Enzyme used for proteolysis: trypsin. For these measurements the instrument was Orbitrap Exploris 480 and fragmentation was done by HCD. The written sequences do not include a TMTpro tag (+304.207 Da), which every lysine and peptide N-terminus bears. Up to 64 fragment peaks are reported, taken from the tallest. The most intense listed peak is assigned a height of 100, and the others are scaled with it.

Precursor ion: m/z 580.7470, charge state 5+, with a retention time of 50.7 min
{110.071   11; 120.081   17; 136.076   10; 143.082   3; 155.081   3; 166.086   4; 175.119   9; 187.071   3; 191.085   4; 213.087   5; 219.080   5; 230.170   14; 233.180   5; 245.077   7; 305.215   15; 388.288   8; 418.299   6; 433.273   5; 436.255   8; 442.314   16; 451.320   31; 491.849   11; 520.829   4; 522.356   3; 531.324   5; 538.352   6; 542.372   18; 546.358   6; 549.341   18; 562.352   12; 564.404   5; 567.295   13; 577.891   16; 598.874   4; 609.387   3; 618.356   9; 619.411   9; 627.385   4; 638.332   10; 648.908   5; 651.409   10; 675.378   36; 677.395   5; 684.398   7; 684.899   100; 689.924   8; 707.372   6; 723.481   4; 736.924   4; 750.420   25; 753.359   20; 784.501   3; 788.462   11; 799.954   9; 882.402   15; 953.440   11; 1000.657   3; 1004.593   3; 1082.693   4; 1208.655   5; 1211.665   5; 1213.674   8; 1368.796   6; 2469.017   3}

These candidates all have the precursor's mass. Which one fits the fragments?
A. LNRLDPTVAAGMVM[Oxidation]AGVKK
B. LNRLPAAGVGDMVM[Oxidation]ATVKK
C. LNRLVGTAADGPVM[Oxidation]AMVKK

B fits best.

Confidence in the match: very high
Fragment annotation: {"143.08": "internal-AA", "191.09": "internal-M[Oxidation]A-CO", "219.08": "internal-M[Oxidation]A", "305.22": "intact tag", "418.30": "b1", "442.31": "y2^2+", "451.32": "y1", "491.85": "y3^2+", "520.83": "b7^2+", "542.37": "y4^2+", "549.34": "b8^2+", "577.89": "y5^2+", "598.87": "b9^2+", "619.41": "y6-CH4SO^2+", "627.39": "b10^2+", "651.41": "y6^2+", "684.90": "b11^2+", "750.42": "b12^2+", "784.50": "b4-NH3", "799.95": "b13^2+", "1368.80": "b11"}